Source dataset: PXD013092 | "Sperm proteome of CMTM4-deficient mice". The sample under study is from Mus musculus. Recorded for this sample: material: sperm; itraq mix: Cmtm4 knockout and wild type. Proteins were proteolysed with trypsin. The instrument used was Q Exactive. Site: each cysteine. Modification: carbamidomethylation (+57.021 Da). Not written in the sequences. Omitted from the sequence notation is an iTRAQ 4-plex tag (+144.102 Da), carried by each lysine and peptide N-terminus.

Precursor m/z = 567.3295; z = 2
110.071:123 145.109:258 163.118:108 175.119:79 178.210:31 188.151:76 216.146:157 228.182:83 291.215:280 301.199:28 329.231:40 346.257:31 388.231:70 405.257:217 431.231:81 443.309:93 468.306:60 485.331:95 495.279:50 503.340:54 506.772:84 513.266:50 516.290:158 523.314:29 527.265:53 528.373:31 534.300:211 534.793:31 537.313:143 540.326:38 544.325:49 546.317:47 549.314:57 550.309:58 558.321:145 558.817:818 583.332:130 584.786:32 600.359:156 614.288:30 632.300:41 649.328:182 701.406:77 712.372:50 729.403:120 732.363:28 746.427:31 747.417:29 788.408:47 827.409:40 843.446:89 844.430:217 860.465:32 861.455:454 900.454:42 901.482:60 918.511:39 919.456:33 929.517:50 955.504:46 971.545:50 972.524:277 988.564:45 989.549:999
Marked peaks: y1 (291.215), y2 (405.257), y3 (534.300), y4 (649.328), y6 (918.511), b1 (216.146), b2 (329.231), b3 (485.331), b4 (600.359), b5 (729.403), b6 (843.446), y2-NH3 (388.231), y3-H2O (516.290), y4-NH3 (632.300), y5-NH3 (788.408), y6-NH3 (901.482), b3-NH3 (468.306), b4-NH3 (583.332), b5-NH3 (712.372), a1 (188.151), a5 (701.406), prec-H2O++ (558.321), prec-NH3++ (558.817), intact tag (145.109)
First choice: ALRDENK
Estimated probability: 99%
Molecular formula: C42[13C]6H84N14[15N]2O15; Precursor error: +0.0 ppm; Explained intensity: 48%; Backbone bonds with an ion: 6 of 6; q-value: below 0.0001; From protein: Protein chibby homolog 2 (Cby2, Q32MG2); Protein positions: 180-186; Species: Mus musculus; Precursor neutral mass: 1132.644 Da; Residues the ladder does not order: none